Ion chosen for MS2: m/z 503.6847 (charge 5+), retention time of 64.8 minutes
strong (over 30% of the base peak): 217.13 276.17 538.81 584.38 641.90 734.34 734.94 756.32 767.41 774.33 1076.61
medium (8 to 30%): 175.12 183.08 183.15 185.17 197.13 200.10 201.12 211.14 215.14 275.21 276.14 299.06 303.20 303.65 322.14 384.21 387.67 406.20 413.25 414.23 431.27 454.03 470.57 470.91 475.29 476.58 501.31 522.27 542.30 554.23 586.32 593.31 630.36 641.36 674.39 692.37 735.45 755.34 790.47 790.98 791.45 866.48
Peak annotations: 275.21 [y2]; 276.14 [b2]; 414.23 [internal TNVV]; 584.38 [y10++]; 641.90 [y11++]; 734.34 [b6]; 734.94 [y13++]; 790.47 [y14-NH3++]
First choice: M[Oxidation]KTDIEIAQSVDLRPITNVVKK (prob. 90%)
Mods: oxidation on M1 | Chemical formula: C109H192N30O35S | Error: -0.6 ppm | Bonds covered: 6 of 21 | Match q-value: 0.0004 | Protein: Formate--tetrahydrofolate ligase (fhs, Q59925) | Protein positions: 1-22 | Protein's organism: Streptococcus mutans

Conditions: Organism(s): Streptococcus mutans serotype C. Sample details: material: cytoplasmic membrane; medium: Terleckyj defined medium; genotype: srtA deletion. Protease for the digest: trypsin. Data acquired on Q Exactive HF.